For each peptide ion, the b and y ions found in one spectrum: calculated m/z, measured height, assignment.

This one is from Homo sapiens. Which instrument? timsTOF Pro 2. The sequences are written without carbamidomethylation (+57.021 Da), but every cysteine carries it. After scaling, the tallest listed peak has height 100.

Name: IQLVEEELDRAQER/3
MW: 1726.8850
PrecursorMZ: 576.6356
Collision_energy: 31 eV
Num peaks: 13
242.150 16 b(2)
330.183 31 y(5)++
355.234 41 b(3)
432.220 21 y(3)
444.238 24 y(7)++
503.257 8 y(4)
573.281 23 y(9)++
637.802 40 y(10)++
659.358 18 y(5)
687.336 45 y(11)++
743.878 100 y(12)++
807.908 33 y(13)++
1373.666 12 y(11)

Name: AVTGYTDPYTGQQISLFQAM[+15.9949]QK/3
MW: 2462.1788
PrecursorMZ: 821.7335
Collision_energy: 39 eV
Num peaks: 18
422.207 81 y(3)
492.245 44 b(5)
493.244 61 y(4)
541.289 31 y(9)++
593.293 53 b(6)
605.318 70 y(10)++
621.302 44 y(5)
708.320 44 b(7)
768.371 59 y(6)
805.373 46 b(8)
829.914 100 y(14)++
878.440 42 y(15)++
881.455 48 y(7)
968.436 32 b(9)
968.487 63 y(8)
1069.484 27 b(10)
1126.505 43 b(11)
1382.622 28 b(13)

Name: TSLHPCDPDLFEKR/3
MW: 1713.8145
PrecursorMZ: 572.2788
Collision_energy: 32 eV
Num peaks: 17
303.214 65 y(2)
346.708 54 y(5)++
432.257 100 y(3)
439.230 68 b(4)
452.748 95 y(7)++
510.261 45 y(8)++
579.325 43 y(4)
638.803 43 y(10)++
692.409 41 y(5)
696.313 37 b(6)
707.333 68 y(11)++
807.391 43 y(13)++
807.436 50 y(6)
811.340 43 b(7)
904.489 29 y(7)
1019.516 23 y(8)
1023.420 42 b(9)